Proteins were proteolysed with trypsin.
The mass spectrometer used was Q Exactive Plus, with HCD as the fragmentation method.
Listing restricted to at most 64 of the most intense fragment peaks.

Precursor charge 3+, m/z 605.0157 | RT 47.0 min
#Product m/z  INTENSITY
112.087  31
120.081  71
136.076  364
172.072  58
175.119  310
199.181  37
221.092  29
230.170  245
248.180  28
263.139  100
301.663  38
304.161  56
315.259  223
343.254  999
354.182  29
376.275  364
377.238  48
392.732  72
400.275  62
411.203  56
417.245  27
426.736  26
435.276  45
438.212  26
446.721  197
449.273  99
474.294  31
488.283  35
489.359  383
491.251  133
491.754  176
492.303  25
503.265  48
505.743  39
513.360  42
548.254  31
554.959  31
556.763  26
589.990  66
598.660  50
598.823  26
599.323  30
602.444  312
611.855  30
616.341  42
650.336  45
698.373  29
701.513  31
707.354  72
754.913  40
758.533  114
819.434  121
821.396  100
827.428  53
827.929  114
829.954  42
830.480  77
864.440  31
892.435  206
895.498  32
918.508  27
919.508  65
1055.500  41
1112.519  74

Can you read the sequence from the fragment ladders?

A neutral mass of 1812.025 Da follows from the precursor at m/z 605.0157 with charge 3+.

y ions: C-terminus first, starting mass water plus a proton (19.018):
y1 376.275: +357.257 = K(+229.16)
y2 489.359: +113.084 = L/I
y3 602.444: +113.085 = L/I
y4 701.513: +99.069 = V
y5 758.533: +57.020 = G
Difference between MH+ and the last y ion: 1054.50 = a stretch that the mass alone does not identify

b-ion series, N-terminus onward, starting at 1.007 (a proton):
b 503.265: +502.258 = a gap, perhaps C(+57.02) + L/I, or S + W, after taking off the terminal +229.16
b 650.336: +147.071 = F
b 707.354: +57.018 = G
b 821.396: +114.042 = N
b 892.435: +71.039 = A
b 1055.500: +163.065 = Y
b 1112.519: +57.019 = G

Result: {502.258}FGNAYGVLLK[TMT6plex], incomplete where a mass is shown. Leu and Ile weigh the same, so both are written L.

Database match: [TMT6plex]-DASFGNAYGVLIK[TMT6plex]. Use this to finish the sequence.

- [TMT6plex]-DAS: calculated 502.259, observed 502.258
Peptide mass: 1812.019 Da (calculated).

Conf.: very high
Ion assignments:
| m/z | ion |
|---|---|
| 120.081 | Imm-F |
| 136.076 | Imm-Y |
| 230.170 | intact tag |
| 376.275 | y1 |
| 489.359 | y2 |
| 503.265 | b3 |
| 602.444 | y3 |
| 650.336 | b4 |
| 701.513 | y4 |
| 707.354 | b5 |
| 758.533 | y5 |
| 821.396 | b6 |
| 864.440 | a7 |
| 892.435 | b7 |
| 1055.500 | b8 |
| 1112.519 | b9 |